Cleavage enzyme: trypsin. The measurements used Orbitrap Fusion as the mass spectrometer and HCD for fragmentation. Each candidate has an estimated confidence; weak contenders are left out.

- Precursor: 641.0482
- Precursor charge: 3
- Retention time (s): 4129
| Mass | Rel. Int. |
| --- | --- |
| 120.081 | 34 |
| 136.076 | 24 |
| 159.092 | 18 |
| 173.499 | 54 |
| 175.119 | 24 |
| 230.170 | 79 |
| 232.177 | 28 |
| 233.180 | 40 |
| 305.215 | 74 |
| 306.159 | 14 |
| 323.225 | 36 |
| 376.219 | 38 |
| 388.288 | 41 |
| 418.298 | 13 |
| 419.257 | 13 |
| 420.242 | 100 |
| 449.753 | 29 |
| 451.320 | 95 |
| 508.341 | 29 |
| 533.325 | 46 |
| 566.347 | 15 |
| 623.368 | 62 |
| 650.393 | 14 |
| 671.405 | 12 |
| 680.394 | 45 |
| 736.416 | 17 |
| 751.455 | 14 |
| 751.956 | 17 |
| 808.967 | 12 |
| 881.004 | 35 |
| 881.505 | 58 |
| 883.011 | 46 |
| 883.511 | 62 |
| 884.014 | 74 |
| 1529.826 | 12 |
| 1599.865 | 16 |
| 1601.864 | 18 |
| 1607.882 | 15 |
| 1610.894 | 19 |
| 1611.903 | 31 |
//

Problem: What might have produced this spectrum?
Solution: (tmtpro)-DLFWK(tmtpro)GDK(tmtpro)
How sure: confident
Alternatives: none

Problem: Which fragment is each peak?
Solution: b1 (420.24), y1 (451.32), cleaved tag (305.22), y3 (623.37), b2 (533.33), b3 (680.39), imm. F (120.08), imm. W (159.09), y7++ iso1 (751.96), y2 (566.35), y7++ (751.46)

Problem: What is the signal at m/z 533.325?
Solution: m/z 533.325, ion b2, the first 2 residues (DL), charge 1+.

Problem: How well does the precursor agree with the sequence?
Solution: Using the theoretical m/z of 641.0503, one obtains an error of -3.3 ppm.

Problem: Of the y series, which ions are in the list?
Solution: y1, y2, y3 and y7.